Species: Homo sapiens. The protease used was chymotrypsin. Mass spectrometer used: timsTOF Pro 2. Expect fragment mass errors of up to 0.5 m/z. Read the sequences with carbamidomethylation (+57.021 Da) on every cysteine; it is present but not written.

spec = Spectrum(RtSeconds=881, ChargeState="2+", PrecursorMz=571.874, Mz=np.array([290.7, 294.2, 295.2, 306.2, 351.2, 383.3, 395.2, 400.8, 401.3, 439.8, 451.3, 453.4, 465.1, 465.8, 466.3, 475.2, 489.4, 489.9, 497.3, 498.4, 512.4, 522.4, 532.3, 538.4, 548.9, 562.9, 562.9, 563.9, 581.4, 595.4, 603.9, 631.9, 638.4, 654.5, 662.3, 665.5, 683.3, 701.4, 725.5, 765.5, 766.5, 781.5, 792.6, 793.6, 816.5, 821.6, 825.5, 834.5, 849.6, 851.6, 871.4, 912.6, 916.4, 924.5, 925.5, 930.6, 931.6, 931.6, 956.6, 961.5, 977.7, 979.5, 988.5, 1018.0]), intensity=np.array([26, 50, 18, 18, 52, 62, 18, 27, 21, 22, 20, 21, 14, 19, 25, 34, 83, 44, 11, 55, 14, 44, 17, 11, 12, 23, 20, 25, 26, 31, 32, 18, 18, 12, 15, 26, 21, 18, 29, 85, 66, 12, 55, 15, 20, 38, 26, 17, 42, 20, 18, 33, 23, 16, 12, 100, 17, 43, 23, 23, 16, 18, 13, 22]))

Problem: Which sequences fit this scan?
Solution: VIPRKVVGKF
Confidence: 99%

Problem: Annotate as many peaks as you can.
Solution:
y(2): 294.2
y(3): 351.2
y(8)^2: 465.8
b(4): 466.3
b(9)^2: 489.4
y(9)^2: 522.4
y(5)-NH3: 532.3
p-H2O^2: 562.9
a(6): 665.5
b(7): 792.6
b(7) M+1: 793.6
y(7)-NH3: 816.5
b(8): 849.6
y(8): 930.6
y(8) M+1: 931.6
b(9): 977.7

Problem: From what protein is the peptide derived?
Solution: Cytosolic non-specific dipeptidase (CNDP2, Q96KP4), residues 331 to 340.

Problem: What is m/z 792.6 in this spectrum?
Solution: The ion b(7) accounts for m/z 792.6: the first 7 residues (VIPRKVV), charge 1+.